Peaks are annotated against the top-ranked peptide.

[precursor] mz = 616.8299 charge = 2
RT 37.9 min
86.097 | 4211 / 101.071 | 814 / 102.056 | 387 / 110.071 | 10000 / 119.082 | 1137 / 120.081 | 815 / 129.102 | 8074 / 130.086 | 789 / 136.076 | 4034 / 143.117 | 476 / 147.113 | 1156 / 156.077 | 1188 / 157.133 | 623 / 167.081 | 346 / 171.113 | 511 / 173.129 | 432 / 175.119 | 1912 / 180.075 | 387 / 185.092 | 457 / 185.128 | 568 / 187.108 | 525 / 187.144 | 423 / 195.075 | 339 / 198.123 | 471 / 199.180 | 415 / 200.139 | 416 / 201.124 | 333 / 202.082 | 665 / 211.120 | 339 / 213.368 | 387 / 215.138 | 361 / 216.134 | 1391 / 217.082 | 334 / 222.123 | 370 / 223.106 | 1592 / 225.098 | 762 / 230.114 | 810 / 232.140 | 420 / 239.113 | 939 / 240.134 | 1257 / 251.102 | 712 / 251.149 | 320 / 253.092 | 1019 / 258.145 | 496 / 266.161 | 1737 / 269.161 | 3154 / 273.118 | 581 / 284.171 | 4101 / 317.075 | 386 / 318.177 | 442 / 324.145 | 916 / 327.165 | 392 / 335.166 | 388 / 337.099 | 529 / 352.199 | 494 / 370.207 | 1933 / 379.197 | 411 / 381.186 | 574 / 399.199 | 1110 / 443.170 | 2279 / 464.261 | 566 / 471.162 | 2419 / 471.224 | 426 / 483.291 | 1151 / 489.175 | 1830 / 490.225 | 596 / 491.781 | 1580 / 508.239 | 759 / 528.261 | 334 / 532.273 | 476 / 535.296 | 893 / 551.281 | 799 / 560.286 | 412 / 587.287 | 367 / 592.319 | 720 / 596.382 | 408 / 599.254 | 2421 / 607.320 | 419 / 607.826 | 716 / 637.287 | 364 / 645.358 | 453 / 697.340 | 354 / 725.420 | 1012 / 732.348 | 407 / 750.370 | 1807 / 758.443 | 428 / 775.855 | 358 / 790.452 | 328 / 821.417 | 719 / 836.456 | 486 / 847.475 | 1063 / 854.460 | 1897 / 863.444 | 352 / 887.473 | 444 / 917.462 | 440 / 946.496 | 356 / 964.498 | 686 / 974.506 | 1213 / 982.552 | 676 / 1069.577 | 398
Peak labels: 269.161 y2 +HI | 370.207 y3 +T | 483.291 y4 +I | 596.382 y5 +I | 725.420 y6 +E | 854.460 y7 +E | 982.552 y8 +K | 491.781 y8++ | 1069.577 y9 +S | 535.296 y9++ | 251.102 b2 +YS | 379.197 b3 +K | 508.239 b4 +E | 637.287 b5 +E | 750.370 b6 +I | 863.444 b7 +I | 964.498 b8 +T | 551.281 b9++ +H | 251.149 y2-H2O | 352.199 y3-H2O | 836.456 y7-H2O | 490.225 b4-H2O | 732.348 b6-H2O | 946.496 b8-H2O | 223.106 a2 | 607.826 precursor-H2O++ | 187.144 int IT-CO | 198.123 int SK-H2O | 211.120 int TH-CO | 215.138 int IT | 216.134 int SK | 239.113 int TH | 240.134 int KE-H2O | 258.145 int KE | 86.097 imm. L/I | 102.056 imm. E | 110.071 imm. H | 136.076 imm. Y
Candidate: YSKEEIITHI [very high, 99%]
Molecular formula: C56H89N13O18; Mass error: +0.3 ppm; Backbone bonds with an ion: 9 of 9; Measured neutral mass: 1231.645 Da

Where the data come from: Sample origin: Maribacter sp. MAR_2009_72. The sample: strain: MAR_2009_72 (DSM 29384); material: cells; medium: HaHa_100V with 0.3 g/L casamino acids; treatment: galactose; dose: 2 g/L; time: harvest at OD600 0.25. Enzyme: trypsin. Fragmentation was carried out by HCD, with Q Exactive HF as the instrument.